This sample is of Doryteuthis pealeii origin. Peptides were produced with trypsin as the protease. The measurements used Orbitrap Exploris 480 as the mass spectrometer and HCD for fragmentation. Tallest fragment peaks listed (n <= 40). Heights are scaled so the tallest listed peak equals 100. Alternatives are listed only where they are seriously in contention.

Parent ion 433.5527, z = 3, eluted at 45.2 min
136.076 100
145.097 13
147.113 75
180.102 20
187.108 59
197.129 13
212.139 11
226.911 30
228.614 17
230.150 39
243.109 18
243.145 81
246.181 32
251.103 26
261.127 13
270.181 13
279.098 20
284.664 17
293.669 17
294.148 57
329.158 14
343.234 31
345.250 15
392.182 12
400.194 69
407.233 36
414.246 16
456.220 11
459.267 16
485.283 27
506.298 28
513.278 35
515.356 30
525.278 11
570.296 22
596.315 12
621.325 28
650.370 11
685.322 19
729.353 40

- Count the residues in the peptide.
  The peptide has 11 residues.

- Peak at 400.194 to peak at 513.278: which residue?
  A residue mass of 113.084, that of leucine or isoleucine (L/I), matches the observed gap of 113.084.

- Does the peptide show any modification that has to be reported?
  Yes, record oxidation on M10.

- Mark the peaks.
  y1 +K = 147.113; y2 +M[Oxidation] = 294.148; y3 +L = 407.233; y4 +Y = 570.296; y5 +D = 685.322; b4 = 400.194; b5 +L = 513.278; b7 +TD = 729.353; y2-CH4SO = 230.150; y3-CH4SO = 343.234; y4-CH4SO = 506.298; y5-CH4SO = 621.325; b6-H2O = 596.315; a5 = 485.283; internal-DY-CO = 251.103; internal-LM[Oxidation] = 261.127; internal-DY = 279.098; internal-GRD = 329.158; internal-DYL = 392.182; imm Y = 136.076

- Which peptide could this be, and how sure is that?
  AGRDLTDYLM[Oxidation]K [0.99]

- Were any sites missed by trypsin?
  The missed-cleavage count is 1, with no cut after R3.

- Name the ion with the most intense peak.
  Identity of m/z 136.076: imm Y - the immonium ion of tyrosine.

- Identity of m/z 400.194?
  m/z 400.194 is b4: the first 4 residues (AGRD), charge 1+.

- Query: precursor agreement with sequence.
  The calculated m/z comes out at 433.5518, for an error of +2.0 ppm.